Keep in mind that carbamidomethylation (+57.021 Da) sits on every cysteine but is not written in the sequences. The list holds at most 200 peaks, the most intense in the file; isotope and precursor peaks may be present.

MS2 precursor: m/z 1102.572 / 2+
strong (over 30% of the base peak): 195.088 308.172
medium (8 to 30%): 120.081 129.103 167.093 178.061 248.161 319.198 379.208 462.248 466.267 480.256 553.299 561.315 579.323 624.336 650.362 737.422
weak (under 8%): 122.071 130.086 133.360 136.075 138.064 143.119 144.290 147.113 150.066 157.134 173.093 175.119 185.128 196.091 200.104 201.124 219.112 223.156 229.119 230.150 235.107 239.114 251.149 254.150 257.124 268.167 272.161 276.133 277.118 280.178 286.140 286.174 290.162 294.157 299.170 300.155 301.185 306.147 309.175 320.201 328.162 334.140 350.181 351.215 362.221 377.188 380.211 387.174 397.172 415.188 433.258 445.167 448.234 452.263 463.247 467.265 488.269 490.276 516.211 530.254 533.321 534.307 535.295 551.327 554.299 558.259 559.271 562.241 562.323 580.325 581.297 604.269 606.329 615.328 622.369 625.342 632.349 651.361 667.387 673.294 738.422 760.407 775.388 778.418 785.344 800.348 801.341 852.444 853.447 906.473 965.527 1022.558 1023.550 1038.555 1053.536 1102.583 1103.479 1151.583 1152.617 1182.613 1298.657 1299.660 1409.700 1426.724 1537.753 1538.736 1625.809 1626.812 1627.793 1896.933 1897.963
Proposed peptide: GHIATVAQQFEGLDLASFATK (confident, 99%)
Molecular formula: C99H154N26O31
Matched intensity: 82%
Backbone bonds with an ion: 19 of 20
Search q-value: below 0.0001
Source protein: DNA helicase (PMI2478, B4EWU5)
Taxon: Proteus mirabilis
Observed mass: 2203.129 Da
Residues the ladder does not order: G1-H2
Ions assigned: imm. F = 120.08; y1-H2O = 129.10; y1-NH3 = 130.09; y1 = 147.11; internal IA-CO = 157.13; a2 = 167.09; internal AT = 173.09; internal IA = 185.13; b2 = 195.09; b2 13C = 196.09; internal AQ = 200.10; internal TV = 201.12; internal FA = 219.11; internal HI-CO = 223.16; internal LD = 229.12; y2-H2O = 230.15; internal SF = 235.11; y2 = 248.16; internal HI = 251.15; internal ATV-H2O = 254.15; internal QQ = 257.12; internal IAT-H2O = 268.17; internal ATV = 272.16; internal QF = 276.13; internal FE = 277.12; a3 = 280.18; internal GLD = 286.14; internal IAT = 286.17; b3-H2O = 290.16; internal VAQ = 299.17; internal EGL = 300.16; y3-H2O = 301.19; internal ASF = 306.15; b3 = 308.17; b3 13C = 309.18; y3 = 319.20; y3 13C = 320.20; internal AQQ = 328.16; internal FEG = 334.14; a4 = 351.22; b4 = 379.21; b4 13C = 380.21; a5 = 452.26; b5-H2O = 462.25; b5-H2O 13C = 463.25; y4 = 466.27; b5 = 480.26; y5-H2O = 535.30; a6 = 551.33; y5 = 553.30; y5 13C = 554.30; b6-H2O = 561.32; b6-H2O 13C = 562.32; b6 = 579.32; b6 13C = 580.33; y6-H2O = 606.33; a7 = 622.37; y6 = 624.34; y6 13C = 625.34; b7-H2O = 632.35; b7 = 650.36; b7 13C = 651.36; y7 = 737.42; y7 13C = 738.42; b8-H2O = 760.41; b8 = 778.42; y8 = 852.44; y8 13C = 853.45; b9 = 906.47; y9 = 965.53; y10 = 1022.56; b10 = 1053.54; y11 = 1151.58; y12 = 1298.66; y12 13C = 1299.66; y13-NH3 = 1409.70; y13 = 1426.72; y14-NH3 = 1537.75; y15 = 1625.81; y15 13C = 1626.81

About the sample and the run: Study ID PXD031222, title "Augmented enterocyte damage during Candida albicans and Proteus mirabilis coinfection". The study's record names Candida albicans and Proteus mirabilis HI4320. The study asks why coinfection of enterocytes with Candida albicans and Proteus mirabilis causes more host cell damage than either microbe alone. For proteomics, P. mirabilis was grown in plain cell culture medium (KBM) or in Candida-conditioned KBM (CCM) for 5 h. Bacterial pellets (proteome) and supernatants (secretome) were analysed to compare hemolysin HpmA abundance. The sample: strain: HI4320; medium: KBM cell culture medium; treatment: none (unconditioned medium); time: 5 h. Cleavage enzyme: trypsin. Instrument | Q Exactive HF.